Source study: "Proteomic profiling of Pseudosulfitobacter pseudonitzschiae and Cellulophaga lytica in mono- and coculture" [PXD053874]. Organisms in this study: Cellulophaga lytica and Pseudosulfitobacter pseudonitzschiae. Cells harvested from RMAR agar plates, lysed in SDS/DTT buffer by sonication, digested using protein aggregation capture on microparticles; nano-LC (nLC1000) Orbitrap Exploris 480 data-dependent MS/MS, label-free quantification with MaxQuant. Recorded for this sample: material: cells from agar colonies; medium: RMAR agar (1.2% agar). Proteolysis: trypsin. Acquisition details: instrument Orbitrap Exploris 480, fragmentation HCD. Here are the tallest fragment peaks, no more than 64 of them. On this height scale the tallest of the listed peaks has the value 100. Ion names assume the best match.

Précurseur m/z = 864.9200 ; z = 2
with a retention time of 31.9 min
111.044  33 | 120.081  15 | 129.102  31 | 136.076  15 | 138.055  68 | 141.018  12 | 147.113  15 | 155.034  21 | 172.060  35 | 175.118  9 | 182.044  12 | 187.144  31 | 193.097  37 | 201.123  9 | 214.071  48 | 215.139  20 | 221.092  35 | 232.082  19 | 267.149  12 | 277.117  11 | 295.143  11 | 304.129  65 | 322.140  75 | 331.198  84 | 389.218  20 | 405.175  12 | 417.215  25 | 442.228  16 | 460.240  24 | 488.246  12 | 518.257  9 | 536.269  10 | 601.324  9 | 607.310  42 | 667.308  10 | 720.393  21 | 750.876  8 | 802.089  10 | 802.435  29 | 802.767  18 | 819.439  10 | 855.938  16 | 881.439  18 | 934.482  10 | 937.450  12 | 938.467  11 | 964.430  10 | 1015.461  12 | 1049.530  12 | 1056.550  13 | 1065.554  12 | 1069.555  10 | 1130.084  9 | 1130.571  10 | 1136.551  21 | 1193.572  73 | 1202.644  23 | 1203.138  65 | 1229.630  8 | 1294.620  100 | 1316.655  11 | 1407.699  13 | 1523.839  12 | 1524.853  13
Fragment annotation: 147.113 (y1) | 331.198 (y3) | 460.240 (y4) | 607.310 (y5) | 720.393 (y6) | 934.482 (y8) | 1136.551 (y10) | 1193.572 (y11) | 1294.620 (y12) | 1407.699 (y13) | 221.092 (b2) | 322.140 (b3) | 536.269 (b5) | 129.102 (y1-H2O) | 442.228 (y4-H2O) | 802.435 (y7-NH3) | 304.129 (b3-H2O) | 417.215 (b4-H2O) | 518.257 (b5-H2O) | 193.097 (a2) | 187.144 (internal TI-CO) | 215.139 (internal TI) | 277.117 (internal FE) | 120.081 (imm(F)) | 136.076 (imm(Y))
Peptide: GYTITGSDDVIFEPSK
How sure: confident
Share of listed intensity explained: 55%
Protein's organism: Cellulophaga lytica
Neutral mass: 1727.825 Da